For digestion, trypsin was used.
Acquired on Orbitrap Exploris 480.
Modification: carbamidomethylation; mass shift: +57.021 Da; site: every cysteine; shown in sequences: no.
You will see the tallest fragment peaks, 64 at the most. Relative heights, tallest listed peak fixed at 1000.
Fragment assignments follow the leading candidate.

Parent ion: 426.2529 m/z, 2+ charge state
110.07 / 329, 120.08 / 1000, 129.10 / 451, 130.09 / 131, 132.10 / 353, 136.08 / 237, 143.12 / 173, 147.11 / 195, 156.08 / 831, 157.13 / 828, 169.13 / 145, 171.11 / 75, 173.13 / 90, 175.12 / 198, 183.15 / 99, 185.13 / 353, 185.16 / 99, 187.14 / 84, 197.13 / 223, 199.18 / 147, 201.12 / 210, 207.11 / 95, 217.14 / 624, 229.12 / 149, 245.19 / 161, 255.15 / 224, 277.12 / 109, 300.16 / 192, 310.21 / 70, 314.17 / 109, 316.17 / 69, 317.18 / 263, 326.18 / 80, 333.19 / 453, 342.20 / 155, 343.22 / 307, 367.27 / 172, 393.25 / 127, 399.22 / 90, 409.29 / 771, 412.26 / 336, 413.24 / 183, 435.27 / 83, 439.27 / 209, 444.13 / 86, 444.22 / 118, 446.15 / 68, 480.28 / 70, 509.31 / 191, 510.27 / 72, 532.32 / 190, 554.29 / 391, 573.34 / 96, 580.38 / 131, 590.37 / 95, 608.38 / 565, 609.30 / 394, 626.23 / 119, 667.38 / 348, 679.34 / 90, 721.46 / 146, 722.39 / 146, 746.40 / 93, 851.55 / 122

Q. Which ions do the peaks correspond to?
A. 156.08 = y(1), 255.15 = y(2), 326.18 = y(3), 439.27 = y(4), 554.29 = y(5), 667.38 = y(6), 185.13 = b(2), 413.24 = b(4), 157.13 = a(2), 300.16 = internal DLA, 342.20 = internal LLD, 399.22 = internal DLAV, 110.07 = imm H

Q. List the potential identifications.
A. ALLDLAVH [0.99]

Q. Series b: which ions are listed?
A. b2 and b4.

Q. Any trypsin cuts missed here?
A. There are none.